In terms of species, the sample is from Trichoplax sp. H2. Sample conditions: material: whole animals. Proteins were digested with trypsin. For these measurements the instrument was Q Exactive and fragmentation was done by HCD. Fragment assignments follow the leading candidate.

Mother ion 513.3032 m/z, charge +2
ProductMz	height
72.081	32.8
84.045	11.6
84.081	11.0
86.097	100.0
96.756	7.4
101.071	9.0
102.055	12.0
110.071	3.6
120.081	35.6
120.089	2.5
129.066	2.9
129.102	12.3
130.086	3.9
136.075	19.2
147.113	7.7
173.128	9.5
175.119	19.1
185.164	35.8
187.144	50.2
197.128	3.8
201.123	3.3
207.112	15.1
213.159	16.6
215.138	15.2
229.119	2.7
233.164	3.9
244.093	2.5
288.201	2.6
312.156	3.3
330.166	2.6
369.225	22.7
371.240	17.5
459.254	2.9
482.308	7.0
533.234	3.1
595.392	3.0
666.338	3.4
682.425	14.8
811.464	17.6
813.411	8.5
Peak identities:
y1 +R	175.119
y3 +PP	369.225
y4 +L	482.308
y5 +L	595.392
y6 +S	682.425
y7 +E	811.464
b2 +TL	215.138
b2-H2O	197.128
a2	187.144
internal SL-CO	173.128
internal SL	201.123
internal LES-H2O	312.156
internal LES	330.166
E-H2O immonium	84.045
L/I immonium	86.097
E immonium	102.055
Best hit: TLESLLPPR (almost certain)
Chemical formula: C46H80N12O14
Theoretical neutral mass: 1024.5917 Da
Bonds covered: 6 of 8
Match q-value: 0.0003
Source protein: Uncharacterized protein (TRIADDRAFT_63279, B3RVI5)
Position in protein: 344-352
Measured neutral mass: 1024.592 Da
Stretches of unproven order: T1-L2